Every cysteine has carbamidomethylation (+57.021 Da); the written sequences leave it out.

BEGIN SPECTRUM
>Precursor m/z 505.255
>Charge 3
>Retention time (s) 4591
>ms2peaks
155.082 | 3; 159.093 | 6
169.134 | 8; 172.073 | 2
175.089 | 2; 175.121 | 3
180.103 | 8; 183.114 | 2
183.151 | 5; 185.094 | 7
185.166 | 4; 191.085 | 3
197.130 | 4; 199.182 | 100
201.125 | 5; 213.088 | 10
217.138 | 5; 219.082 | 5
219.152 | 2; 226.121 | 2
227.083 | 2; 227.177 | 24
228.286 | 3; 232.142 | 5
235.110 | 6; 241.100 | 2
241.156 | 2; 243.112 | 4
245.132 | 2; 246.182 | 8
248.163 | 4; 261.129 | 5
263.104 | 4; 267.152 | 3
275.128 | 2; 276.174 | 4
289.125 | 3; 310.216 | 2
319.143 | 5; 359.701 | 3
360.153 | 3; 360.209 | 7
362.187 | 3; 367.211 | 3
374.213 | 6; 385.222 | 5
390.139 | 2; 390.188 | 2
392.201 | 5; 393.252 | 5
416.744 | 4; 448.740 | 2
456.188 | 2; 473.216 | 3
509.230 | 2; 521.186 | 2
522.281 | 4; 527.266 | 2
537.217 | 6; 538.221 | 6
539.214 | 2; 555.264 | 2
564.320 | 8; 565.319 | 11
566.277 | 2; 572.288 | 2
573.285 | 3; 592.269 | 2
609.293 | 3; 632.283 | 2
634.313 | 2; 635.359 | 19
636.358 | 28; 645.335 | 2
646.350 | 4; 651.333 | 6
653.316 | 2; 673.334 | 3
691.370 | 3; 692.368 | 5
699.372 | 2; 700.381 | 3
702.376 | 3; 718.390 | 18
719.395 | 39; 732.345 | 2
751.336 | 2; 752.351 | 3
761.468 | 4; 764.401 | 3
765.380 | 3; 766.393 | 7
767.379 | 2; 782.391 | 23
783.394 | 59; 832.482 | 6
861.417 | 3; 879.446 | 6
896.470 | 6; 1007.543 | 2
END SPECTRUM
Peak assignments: 248.163 (y2), 385.222 (y3), 522.281 (y4), 651.333 (y5), 764.401 (y6), 879.446 (y7), 1007.543 (y8), 213.088 (b2), 360.153 (b3), 367.211 (y3-H2O), 861.417 (y7-H2O), 732.345 (b6-H2O), 185.094 (a2)
Leading candidate: PDFFKDIEHHTK, strong
PTMs: none
Chemical formula: C70H100N18O20
Bond coverage: 9 of 11
Measured neutral mass: 1512.743 Da
Peptide ends: one end was not made by the enzyme

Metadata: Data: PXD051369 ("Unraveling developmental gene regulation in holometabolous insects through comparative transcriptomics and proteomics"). The sample originates from Bombyx mori. Protease used: trypsin. Setup: Orbitrap Exploris 480, HCD.